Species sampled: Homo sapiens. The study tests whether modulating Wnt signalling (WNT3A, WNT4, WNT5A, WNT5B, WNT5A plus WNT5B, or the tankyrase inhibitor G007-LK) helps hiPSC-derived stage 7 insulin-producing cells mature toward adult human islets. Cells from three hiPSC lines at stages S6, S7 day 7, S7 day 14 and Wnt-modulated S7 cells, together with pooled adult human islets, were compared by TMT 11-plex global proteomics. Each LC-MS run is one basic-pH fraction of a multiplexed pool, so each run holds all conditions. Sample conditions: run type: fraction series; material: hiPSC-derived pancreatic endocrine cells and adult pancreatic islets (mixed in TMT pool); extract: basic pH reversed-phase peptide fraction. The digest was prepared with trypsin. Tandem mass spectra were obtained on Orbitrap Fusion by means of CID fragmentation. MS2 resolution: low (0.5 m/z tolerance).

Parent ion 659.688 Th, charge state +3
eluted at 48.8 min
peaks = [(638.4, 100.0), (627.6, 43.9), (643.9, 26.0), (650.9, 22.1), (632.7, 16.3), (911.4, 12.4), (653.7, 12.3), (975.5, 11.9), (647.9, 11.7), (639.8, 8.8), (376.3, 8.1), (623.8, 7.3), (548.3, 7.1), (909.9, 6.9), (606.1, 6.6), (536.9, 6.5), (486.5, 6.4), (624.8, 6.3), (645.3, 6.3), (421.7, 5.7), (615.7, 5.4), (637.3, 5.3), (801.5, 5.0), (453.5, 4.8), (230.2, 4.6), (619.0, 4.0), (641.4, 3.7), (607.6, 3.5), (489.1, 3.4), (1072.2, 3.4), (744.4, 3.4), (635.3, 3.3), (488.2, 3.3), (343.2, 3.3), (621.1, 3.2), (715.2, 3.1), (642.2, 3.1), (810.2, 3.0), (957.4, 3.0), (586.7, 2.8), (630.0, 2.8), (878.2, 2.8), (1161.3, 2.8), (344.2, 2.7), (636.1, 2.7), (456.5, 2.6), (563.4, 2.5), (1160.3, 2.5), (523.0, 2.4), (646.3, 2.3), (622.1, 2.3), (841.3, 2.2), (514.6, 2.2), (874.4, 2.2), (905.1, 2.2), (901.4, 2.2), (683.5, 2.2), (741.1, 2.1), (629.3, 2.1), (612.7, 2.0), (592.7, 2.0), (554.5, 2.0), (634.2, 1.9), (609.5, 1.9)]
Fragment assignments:
- y1, 376.3
- b7++, 486.5
- b8++, 536.9
- y3, 548.3
- y9++, 632.7
- b4-H2O, 638.4
- precursor-H2O+++, 653.7
- b13++, 801.5
Putative IDs:
1. (tmt)-RVGNGEETPM(ox)IGDK(tmt)	fairly confident
Elemental formula: C77[13C]8H143N21[15N]2O28S | Cleavages seen: 5 of 13 | Protein's organism: Homo sapiens | Order taken from the database: R1-G5, P9-I11, G12-D13